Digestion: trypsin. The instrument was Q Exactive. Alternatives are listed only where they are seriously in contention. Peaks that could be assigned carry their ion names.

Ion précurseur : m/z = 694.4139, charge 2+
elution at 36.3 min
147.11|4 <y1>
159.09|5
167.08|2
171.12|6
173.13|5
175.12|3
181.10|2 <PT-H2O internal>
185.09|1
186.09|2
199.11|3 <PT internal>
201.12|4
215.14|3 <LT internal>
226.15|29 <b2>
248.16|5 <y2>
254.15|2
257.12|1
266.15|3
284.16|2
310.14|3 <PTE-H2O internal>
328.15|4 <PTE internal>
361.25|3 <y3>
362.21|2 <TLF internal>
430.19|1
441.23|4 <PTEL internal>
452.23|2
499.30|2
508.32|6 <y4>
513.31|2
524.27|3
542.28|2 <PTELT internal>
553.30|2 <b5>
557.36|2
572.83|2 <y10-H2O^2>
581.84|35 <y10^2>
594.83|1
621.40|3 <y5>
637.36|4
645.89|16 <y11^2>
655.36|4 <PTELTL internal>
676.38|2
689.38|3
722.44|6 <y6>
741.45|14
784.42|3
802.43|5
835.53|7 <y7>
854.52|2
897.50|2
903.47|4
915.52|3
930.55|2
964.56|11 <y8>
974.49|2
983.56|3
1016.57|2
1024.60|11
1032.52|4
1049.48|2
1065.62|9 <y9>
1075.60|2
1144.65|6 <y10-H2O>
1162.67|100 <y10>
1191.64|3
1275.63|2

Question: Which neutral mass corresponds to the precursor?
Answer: Take the m/z, subtract 1.00728, multiply what remains by 2, and you get 1386.813 Da.

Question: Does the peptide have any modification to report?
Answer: No, there is none to report.

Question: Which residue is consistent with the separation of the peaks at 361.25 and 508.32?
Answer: Observed difference: 147.07. Matching residue: phenylalanine (F). Residue mass: 147.07.

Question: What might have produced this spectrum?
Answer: PKPTELTLFLTK (0.99)

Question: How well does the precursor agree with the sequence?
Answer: Theoretical m/z = 694.4134, thus error = +0.7 ppm.

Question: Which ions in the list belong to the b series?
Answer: b2 and b5.